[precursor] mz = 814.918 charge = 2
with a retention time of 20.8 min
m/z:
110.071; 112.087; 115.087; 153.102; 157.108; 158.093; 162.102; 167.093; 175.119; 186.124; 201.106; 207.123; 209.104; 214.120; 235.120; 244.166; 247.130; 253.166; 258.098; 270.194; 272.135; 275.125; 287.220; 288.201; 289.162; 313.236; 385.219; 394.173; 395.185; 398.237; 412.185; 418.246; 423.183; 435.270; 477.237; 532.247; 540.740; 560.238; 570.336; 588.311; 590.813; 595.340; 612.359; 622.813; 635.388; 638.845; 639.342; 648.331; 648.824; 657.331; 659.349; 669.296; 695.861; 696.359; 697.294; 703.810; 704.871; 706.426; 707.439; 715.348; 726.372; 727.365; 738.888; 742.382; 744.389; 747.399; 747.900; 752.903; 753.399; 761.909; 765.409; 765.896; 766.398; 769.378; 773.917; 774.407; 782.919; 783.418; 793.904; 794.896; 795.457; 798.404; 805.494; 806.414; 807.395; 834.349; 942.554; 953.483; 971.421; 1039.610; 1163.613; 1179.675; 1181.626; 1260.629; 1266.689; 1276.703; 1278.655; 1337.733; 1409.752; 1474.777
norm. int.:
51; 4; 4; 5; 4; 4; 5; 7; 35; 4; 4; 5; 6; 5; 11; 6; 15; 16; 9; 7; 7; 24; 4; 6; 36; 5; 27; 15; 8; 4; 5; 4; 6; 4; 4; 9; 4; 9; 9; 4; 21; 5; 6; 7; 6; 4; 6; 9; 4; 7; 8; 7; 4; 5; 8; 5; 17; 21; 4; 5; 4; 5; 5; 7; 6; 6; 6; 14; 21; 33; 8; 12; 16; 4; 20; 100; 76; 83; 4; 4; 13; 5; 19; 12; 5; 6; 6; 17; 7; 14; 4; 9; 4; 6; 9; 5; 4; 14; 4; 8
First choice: LRDARPNM[Oxidation]AAVENR
Estimated probability: 99%
Alternatives: none found
Modifications: oxidation on M8
Monoisotopic mass: 1627.8213 Da
Share of listed intensity explained: 34%
Backbone bonds with an ion: 7 of 13
From protein: NUDIX domain-containing protein (JK351_12485, A0A8T5C3S2)
Stretches of unproven order: L1-R2, A4-R5, P6-M8, A10-E12
Peak identities: 783.42 (parent-CH4SO^2 isotope), 782.92 (parent-CH4SO^2), 289.16 (y2), 175.12 (y1), 385.22 (b3), 590.81 (y11-CH4SO^2), 953.48 (y9-CH4SO), 253.17 (b2-NH3), 806.41 (parent-NH3^2), 395.19 (y7-NH3^2), 659.35 (y6), 272.14 (y2-NH3), 742.38 (y7-CH4SO), 270.19 (b2), 622.81 (y11^2), 612.36 (b5), 588.31 (y5), 158.09 (y1-NH3), 112.09 (Imm-R-NH3), 477.24 (b8-NH3^2), 157.11 (y1-H2O)

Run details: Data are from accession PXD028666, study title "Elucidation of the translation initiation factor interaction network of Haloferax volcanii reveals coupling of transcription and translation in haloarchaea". Sample species: Haloferax volcanii. Recorded for this sample: material: cytoplasmic extract, nickel affinity eluate; extract: His6-tag co-affinity isolation, tryptic digest. Cleavage enzyme: trypsin. Instrument: LTQ Orbitrap Velos; fragmentation: HCD.